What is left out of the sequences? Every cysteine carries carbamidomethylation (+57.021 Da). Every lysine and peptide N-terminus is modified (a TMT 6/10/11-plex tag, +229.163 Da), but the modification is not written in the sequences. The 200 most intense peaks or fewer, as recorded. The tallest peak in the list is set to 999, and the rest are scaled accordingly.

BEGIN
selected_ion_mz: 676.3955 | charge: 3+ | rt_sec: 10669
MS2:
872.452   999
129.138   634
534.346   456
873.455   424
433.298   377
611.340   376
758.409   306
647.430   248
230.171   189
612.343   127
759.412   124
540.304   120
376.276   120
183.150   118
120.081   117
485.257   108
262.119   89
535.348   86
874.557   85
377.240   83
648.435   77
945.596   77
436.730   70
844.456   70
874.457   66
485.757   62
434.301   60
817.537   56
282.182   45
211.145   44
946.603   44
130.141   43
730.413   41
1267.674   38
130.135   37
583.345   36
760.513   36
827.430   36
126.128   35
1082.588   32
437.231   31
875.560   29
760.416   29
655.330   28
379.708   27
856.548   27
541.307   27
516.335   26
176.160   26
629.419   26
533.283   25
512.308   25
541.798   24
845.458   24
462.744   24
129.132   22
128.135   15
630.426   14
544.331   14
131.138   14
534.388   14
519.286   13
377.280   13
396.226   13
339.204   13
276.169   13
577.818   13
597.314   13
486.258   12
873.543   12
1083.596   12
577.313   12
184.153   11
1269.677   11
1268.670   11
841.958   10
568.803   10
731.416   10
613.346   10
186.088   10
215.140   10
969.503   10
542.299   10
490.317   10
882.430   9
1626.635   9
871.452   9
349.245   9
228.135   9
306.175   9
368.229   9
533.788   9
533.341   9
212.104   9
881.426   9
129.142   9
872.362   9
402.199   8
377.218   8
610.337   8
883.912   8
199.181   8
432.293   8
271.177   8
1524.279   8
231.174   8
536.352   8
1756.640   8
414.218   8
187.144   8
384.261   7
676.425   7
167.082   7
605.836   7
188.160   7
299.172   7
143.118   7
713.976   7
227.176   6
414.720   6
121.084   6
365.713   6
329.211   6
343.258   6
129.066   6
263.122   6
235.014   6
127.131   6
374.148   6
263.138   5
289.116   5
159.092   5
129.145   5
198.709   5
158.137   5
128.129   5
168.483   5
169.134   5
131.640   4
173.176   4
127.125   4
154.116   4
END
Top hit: FYAFNPLAGGLLTGK
Match confidence: 0.99
Alternative assignments: none close
Molecular formula: C92[13C]8H153N19[15N]2O23
Monoisotopic mass: 2026.1657 Da
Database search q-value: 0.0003
Protein: Aldo-keto reductase family 7 member A3 (AKR7A3, O95154)
Location: 194-208
Species: Homo sapiens
Precursor neutral mass: 2026.165 Da
Stretches of unproven order: none
Annotated peaks:
376.276 y1
433.298 y2
534.346 y3
647.430 y4
760.513 y5
817.537 y6
874.557 y7
945.596 y8
377.240 b1
540.304 b2
611.340 b3
758.409 b4
872.452 b5
969.503 b6
1082.588 b7
1267.674 b10
516.335 y3-H2O
629.419 y4-H2O
856.548 y7-H2O
349.245 a1
512.308 a2
583.345 a3
730.413 a4
844.456 a5
129.066 AG internal
183.150 PL-CO internal
186.088 AGG internal
187.144 LT-CO internal
199.181 LL-CO internal
211.145 PL internal
212.104 NP internal
215.140 LT internal
227.176 LL internal
228.135 GGL internal
262.119 FN internal
282.182 PLA internal
299.172 LAGG internal
339.204 PLAG internal
396.226 NPLA internal
120.081 Imm-F
230.171 cleaved tag
126.128 tag reporter
127.125 tag reporter
127.131 tag reporter
128.129 tag reporter
128.135 tag reporter
129.132 tag reporter
129.138 tag reporter
129.142 tag reporter
129.145 tag reporter
130.135 tag reporter
130.141 tag reporter
131.138 tag reporter
121.084 Imm-F M+1
184.153 PL-CO internal M+1
231.174 cleaved tag M+1
263.122 FN internal M+1
377.280 y1 M+1
434.301 y2 M+1
535.348 y3 M+1
536.352 y3 M+2
541.307 b2 M+1
612.343 b3 M+1
613.346 b3 M+2
630.426 y4-H2O M+1
648.435 y4 M+1
731.416 a4 M+1
759.412 b4 M+1
760.416 b4 M+2
845.458 a5 M+1
873.455 b5 M+1
874.457 b5 M+2
875.560 y7 M+1
946.603 y8 M+1
1083.596 b7 M+1
1268.670 b10 M+1
1269.677 b10 M+2

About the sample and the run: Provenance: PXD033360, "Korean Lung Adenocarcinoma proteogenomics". Sample from Homo sapiens. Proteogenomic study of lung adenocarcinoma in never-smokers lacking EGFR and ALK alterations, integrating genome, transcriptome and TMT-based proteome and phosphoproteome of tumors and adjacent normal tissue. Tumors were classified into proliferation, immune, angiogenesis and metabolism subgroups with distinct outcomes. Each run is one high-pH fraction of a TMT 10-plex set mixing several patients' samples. Experimental condition: material: lung tissue; clinical group: never-smoker lung adenocarcinoma without EGFR or ALK alteration; extract: tryptic peptides, high-pH reversed-phase fraction, global proteome; fraction: 22. For digestion, trypsin was used. The spectra come from Q Exactive, and fragmentation was by HCD.